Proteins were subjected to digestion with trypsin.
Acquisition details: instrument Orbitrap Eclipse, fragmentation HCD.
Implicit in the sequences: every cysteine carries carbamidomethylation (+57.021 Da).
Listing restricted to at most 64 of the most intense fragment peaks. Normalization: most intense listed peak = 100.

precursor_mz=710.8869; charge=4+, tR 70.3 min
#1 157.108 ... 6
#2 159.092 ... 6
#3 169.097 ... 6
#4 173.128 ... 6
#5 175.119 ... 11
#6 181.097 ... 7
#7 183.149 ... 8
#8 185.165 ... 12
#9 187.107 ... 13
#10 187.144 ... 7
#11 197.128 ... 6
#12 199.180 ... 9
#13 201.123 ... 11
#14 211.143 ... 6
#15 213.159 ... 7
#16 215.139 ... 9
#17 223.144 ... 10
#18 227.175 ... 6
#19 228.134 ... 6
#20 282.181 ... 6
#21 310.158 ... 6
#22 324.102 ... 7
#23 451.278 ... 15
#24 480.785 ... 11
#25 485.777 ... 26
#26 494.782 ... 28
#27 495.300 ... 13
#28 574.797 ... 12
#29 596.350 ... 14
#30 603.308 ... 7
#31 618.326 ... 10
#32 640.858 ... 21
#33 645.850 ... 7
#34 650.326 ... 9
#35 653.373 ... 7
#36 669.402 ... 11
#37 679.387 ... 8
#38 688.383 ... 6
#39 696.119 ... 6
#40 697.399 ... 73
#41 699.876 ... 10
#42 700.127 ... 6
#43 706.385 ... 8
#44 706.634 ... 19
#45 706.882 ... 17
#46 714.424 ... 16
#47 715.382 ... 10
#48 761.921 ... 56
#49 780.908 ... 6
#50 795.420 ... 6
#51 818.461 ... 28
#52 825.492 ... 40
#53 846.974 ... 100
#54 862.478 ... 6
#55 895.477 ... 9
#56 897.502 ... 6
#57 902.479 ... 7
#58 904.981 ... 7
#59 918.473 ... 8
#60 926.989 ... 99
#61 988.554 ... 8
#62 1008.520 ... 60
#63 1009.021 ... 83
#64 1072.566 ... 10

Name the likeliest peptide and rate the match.
RPLQTTKYCGLELFTLLRTWSTR (confidence 99%)

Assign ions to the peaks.
y1+ +R (175.12), y5+ (650.33), y10++ (640.86), y12++ +EL (761.92), y13++ +L (818.46), y14++ +G (846.97), y15++ +C (926.99), y15+++ (618.33), y16++ +Y (1008.52), y17++ +K (1072.57), y17+++ (715.38), y22+++ (895.48), b4+ (495.30), b5+ +T (596.35), b6+ +T (697.40), b7+ +K (825.49), b8+ +Y (988.55), b8++ (494.78), b9++ +C (574.80), b10++ +G (603.31), b13++ +LEL (780.91), y1-H2O+ (157.11), y7-NH3+ (902.48), y15-NH3++ (918.47), b6-H2O+ (679.39), b8-H2O++ (485.78), a6+ (669.40), precursor-H2O++++ (706.39), precursor-NH3++++ (706.63), int(PL-CO) (183.15), int(TL-CO) (187.14), int(TL-H2O) (197.13), int(LL-CO) (199.18), int(PL) (211.14), int(TL) (215.14), int(LL) (227.18), int(YC) (324.10), imm. W (159.09), precursor-NH3++++ M+1 (706.88), y16++ M+1 (1009.02)